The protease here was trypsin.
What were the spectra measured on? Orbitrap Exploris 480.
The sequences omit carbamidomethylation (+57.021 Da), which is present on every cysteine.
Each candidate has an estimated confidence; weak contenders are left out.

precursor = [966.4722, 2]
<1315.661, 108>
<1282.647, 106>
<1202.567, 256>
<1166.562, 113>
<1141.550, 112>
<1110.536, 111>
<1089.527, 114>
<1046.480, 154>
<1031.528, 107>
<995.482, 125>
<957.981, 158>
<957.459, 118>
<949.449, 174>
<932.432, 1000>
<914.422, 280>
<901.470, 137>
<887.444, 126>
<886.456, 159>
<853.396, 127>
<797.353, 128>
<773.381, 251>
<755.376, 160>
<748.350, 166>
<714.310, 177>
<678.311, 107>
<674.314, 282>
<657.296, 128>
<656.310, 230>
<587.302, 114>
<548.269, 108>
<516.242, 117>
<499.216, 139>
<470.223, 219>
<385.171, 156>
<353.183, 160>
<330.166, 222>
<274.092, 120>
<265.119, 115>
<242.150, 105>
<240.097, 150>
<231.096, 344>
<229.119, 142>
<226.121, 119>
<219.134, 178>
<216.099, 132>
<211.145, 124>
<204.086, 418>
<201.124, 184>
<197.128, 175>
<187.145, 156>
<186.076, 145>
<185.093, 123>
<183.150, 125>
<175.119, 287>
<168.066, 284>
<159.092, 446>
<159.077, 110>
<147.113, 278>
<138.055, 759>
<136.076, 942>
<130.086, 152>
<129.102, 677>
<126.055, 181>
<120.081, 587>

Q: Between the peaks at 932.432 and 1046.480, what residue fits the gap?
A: The interval measures 114.048 and matches asparagine (N), residue mass 114.043.

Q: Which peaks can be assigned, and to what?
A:
219.13  y(2) +TV
548.27  y(6)
748.35  y(8) +AE
932.43  y(10) +PS
1046.48  y(11) +N
231.10  b(2) +TE
330.17  b(3) +V
516.24  b(4) +W
674.31  b(6) +SA
773.38  b(7) +V
886.46  b(8) +L
201.12  y(2)-H2O
914.42  y(10)-H2O
1141.55  y(12)-H2O
656.31  b(6)-H2O
755.38  b(7)-H2O
1166.56  b(11)-H2O
957.46  precursor-H2O++
385.17  int(PSAE)
499.22  int(PSAEGG)
159.09  imm. W

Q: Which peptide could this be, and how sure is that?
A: TEVWSAVLNPSAEGGSQTV
Certainty: 99%
Next best: none

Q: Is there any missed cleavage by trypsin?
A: No.

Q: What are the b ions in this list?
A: b2, b3, b4, b6, b7 and b8.

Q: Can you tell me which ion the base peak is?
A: The annotation at m/z 932.432 is y(10), which stands for the last 10 residues (PSAEGGSQTV), charge 1+.